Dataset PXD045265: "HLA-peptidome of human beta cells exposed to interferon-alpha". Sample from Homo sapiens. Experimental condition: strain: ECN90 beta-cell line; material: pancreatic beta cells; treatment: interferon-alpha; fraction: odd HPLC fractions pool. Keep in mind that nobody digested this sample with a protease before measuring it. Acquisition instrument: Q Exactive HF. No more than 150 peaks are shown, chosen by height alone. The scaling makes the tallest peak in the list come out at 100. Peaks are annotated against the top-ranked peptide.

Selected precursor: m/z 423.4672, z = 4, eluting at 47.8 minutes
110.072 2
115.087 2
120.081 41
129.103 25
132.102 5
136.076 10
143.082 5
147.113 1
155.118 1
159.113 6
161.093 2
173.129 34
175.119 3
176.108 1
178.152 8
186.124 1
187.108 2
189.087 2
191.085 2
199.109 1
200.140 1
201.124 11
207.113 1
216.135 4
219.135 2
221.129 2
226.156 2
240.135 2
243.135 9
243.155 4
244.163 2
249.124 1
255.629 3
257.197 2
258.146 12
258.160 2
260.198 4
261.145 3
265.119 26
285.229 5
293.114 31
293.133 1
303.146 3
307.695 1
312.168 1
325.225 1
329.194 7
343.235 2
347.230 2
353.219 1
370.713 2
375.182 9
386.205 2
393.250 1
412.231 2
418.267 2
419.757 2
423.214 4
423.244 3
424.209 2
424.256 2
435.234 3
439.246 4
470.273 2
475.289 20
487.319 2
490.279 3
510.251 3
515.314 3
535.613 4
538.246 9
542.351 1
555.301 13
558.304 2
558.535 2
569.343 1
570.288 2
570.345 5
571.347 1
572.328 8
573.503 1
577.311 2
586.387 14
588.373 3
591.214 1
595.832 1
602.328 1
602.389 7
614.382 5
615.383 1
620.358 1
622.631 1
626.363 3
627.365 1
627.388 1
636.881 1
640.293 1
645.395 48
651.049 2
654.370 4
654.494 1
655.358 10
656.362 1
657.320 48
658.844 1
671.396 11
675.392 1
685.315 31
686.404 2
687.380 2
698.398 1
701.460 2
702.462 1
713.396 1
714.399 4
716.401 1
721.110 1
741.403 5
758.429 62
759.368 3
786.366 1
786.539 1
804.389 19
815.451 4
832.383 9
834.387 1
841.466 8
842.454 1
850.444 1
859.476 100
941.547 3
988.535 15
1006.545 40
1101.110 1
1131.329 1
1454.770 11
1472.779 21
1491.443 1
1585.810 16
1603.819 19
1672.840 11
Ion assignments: [(859.476, "y8+"), (758.429, "y7+"), (657.320, "a5+"), (120.081, "immonium F"), (1006.545, "y9+"), (685.315, "b5+"), (1472.779, "y12+"), (1603.819, "y13+"), (804.389, "a6+"), (1585.810, "y13-H2O+"), (988.535, "y9-H2O+"), (555.301, "y5-NH3+"), (671.396, "y6+"), (1454.770, "y12-H2O+"), (136.076, "immonium Y"), (832.383, "b6+"), (375.182, "b3+"), (538.246, "b4+"), (572.328, "y5+"), (841.466, "y8-H2O+"), (329.194, "y3+"), (159.113, "int SV-CO"), (741.403, "y7-NH3+"), (654.370, "y6-NH3+"), (510.251, "a4+"), (175.119, "y1+"), (191.085, "a2+"), (161.093, "int TS-CO"), (577.311, "y10++"), (370.713, "y7-H2O++"), (221.129, "int FT-CO"), (189.087, "int TS"), (187.108, "int SV"), (249.124, "int FT"), (312.168, "y3-NH3+"), (658.844, "y11++"), (842.454, "y8-NH3+")]
Shortlist:
1) SMRYFFTSVSRPGR - 99%
Backbone bonds with an ion: 11 of 13 | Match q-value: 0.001 | Source protein: HLA class I histocompatibility antigen, A alpha chain (HLA-A, P04439) | Residues: 28-41 | Protein's organism: Homo sapiens | Order not fixed by the main ion series: S10-R11, P12-G13